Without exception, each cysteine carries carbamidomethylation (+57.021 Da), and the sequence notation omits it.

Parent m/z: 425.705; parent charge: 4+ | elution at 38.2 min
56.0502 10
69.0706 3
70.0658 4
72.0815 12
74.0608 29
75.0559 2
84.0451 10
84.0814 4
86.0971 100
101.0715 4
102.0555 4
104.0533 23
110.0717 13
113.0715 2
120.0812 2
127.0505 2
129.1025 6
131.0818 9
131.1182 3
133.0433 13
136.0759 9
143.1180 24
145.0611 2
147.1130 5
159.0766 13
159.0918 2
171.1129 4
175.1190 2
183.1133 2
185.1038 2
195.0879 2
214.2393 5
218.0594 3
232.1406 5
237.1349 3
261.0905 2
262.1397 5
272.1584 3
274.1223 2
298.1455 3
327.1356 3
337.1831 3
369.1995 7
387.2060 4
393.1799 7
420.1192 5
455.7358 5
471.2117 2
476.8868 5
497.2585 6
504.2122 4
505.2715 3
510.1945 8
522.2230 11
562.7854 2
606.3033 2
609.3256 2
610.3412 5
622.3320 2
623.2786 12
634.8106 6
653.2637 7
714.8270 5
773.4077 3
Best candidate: TGICGSDVHYLQHGR 99%
Formula: C71H110N24O23S | Theoretical neutral mass: 1698.7896 Da | Intensity explained: 69% | Taxon: Cryptococcus neoformans | Observed mass: 1698.791 Da | Order not shown by the fragments: T1-G2
Identified fragments: {"immonium V": 72.08, "a1": 74.06, "immonium Q-NH3": 84.05, "immonium L/I": 86.10, "immonium Q": 101.07, "immonium H": 110.07, "int GS-H2O": 127.05, "a2": 131.08, "immonium C(cam)": 133.04, "immonium Y": 136.08, "int GI-CO": 143.12, "int GS": 145.06, "b2": 159.08, "int GI": 171.11, "y1": 175.12, "y3++": 185.10, "int HG": 195.09, "int CG": 218.06, "y2": 232.14, "int VH": 237.13, "b3": 272.16, "int IC": 274.12, "y8+++": 337.18, "y3": 369.20, "y6++": 387.21, "int CGSD": 420.12, "y7++": 455.74, "y12+++": 476.89, "y4": 497.26, "y8++": 505.27, "y9++": 562.79, "y10++": 606.30, "y5": 610.34, "y11++": 634.81, "y12++": 714.83, "y6": 773.41}

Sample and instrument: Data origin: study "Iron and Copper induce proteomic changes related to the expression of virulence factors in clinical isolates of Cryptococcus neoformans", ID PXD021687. Source species: Cryptococcus neoformans VNI. The study asks how combined iron and copper exposure changes the cytoplasmic proteome of two clinical isolates of Cryptococcus neoformans var. grubii VNI with high and low pathogenicity. Each isolate was grown in minimal medium with or without 50 µM iron plus 500 µM copper, in four biological replicates, and the conditions were compared by label-free quantitative proteomics. Recorded for this sample: strain: clinical isolate 2807 (VNI); material: cytoplasmic protein extract of yeast cells; medium: minimal medium. Protein digestion was performed with trypsin. The data come from Q Exactive HF.